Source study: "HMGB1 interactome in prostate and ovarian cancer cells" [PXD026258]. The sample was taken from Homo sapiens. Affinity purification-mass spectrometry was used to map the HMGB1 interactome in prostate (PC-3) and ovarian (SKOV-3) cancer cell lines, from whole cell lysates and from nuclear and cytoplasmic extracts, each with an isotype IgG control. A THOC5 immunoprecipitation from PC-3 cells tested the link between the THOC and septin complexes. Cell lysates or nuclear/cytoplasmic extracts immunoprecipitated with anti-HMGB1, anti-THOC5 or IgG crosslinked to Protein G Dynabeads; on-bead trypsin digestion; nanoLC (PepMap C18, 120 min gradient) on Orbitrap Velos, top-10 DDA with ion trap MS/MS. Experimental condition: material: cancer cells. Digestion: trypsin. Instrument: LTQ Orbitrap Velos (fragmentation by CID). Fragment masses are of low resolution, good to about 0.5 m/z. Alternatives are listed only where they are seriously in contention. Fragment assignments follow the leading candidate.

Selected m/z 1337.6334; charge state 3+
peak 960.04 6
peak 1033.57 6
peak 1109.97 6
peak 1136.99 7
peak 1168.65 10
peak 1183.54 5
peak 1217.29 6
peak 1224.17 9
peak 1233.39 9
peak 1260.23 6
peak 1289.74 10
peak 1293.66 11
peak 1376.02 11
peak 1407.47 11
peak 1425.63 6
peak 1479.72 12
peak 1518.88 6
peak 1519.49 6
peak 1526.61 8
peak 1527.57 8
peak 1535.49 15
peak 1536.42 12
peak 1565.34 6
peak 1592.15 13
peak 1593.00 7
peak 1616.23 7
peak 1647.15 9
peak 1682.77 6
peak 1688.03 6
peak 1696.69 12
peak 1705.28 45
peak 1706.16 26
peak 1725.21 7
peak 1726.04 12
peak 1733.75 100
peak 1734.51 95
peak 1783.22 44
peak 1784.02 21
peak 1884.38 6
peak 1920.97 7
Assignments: y9+ at 1033.57 | y11+ +FL at 1293.66 | y12+ +W at 1479.72 | y16++ at 960.04 | y21++ at 1233.39 | y24++ +FSI at 1407.47 | y26++ +EQ at 1535.49 | y27++ +I at 1592.15 | y29++ +PE at 1705.28 | y30++ +G at 1733.75 | y31++ +V at 1783.22 | b28++ at 1616.23 | y26-H2O++ at 1526.61 | y29-H2O++ or y29-NH3++ at 1696.69
First choice: FVAQVGPEIEQFSIEN[Deamidated]STDNPDLWFLHDQNSSAFK
Certainty: 0.35
Next best: FVAQVGPEIEQ[Deamidated]FSIENSTDNPDLWFLHDQNSSAFK, 0.20; FVAQVGPEIEQFSIENSTDN[Deamidated]PDLWFLHDQNSSAFK, 0.10; FVAQVGPEIEQFSIENSTDNPDLWFLHDQNSSAFK at M+1, 0.10
Neutral mass: 4009.878 Da